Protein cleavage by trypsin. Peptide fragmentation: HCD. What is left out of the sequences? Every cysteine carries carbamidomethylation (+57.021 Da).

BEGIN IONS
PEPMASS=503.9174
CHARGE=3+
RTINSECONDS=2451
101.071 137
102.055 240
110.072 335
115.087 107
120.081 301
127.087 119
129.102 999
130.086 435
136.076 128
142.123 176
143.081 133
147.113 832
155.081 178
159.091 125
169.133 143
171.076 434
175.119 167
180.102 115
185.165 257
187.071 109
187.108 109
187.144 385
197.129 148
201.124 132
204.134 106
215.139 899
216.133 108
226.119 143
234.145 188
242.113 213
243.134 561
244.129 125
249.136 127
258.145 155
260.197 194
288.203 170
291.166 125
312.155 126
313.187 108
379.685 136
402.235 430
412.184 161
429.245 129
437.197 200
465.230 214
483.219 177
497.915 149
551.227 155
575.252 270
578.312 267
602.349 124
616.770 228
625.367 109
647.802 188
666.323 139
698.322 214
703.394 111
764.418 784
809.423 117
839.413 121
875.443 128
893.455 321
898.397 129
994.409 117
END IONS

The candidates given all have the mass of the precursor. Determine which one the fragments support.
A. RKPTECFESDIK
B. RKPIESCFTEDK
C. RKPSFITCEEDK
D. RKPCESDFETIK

The answer is D.

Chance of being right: 0.99
Assignments:
mz,ion
102.055,imm. E
120.081,imm. F
129.102,y1-H2O
130.086,y1-NH3
147.113,y1
260.197,y2
379.685,b6++
437.197,b7++
497.915,parent-H2O+++
575.252,b9++
616.770,b10-H2O++
839.413,y7